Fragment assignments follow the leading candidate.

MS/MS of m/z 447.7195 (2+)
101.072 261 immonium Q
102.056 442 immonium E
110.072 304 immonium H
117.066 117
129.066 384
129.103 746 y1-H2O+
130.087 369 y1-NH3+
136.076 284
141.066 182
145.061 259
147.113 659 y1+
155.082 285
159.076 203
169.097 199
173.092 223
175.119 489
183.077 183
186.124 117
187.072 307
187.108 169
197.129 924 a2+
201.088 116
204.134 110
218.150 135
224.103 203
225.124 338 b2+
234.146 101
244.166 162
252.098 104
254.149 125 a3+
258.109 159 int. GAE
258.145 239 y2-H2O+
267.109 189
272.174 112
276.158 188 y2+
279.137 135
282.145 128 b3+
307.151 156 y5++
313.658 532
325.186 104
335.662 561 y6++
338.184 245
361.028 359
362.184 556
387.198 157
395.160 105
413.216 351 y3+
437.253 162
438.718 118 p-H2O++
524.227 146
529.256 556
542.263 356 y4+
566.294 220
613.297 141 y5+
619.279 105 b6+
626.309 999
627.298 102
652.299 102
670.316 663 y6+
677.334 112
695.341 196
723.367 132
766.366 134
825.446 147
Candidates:
1) [-17.0265]-QLGAEHEK (confidence 0.99)
Calculated mass: 893.4243 Da; Mass error: +0.2 ppm; Share of listed intensity explained: 43%; Backbone bonds with an ion: 6 of 7; Residues whose order the peaks leave open: Q1-L2

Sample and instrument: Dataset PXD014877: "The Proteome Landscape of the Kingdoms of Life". Sample conditions: organism: Gallus gallus; fraction: high-pH fraction 7. Peptides were generated by digestion with trypsin. Note that the data were acquired on Q Exactive with HCD fragmentation.